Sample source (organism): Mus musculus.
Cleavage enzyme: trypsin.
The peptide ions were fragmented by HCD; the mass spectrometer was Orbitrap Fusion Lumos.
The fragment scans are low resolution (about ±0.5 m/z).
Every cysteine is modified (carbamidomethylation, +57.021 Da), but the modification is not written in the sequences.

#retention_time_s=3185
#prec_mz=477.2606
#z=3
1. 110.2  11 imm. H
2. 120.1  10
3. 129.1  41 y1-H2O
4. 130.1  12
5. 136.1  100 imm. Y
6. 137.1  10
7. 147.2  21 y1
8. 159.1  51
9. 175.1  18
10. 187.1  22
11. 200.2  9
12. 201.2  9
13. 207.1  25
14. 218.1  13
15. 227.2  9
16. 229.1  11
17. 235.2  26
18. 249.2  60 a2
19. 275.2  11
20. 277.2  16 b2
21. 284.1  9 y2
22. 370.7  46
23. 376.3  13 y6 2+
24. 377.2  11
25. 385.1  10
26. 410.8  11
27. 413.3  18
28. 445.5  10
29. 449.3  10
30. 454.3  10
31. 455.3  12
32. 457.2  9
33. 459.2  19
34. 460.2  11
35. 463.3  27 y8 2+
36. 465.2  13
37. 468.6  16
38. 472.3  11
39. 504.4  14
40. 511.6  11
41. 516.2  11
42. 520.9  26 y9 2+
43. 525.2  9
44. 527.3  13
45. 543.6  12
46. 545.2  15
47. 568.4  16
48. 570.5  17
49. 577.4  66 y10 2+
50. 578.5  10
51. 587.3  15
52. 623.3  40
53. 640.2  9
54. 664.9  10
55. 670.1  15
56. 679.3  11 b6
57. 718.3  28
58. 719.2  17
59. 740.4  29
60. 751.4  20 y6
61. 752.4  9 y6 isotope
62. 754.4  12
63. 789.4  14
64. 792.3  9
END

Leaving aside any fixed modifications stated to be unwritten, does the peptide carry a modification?
The answer is no.

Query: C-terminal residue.
It is lysine (K).

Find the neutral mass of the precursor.
The expression (m/z − 1.00728) × 3 evaluates to 1428.760 Da.

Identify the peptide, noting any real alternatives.
YILDSSPEKLHK - high

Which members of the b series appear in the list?
b2 and b6.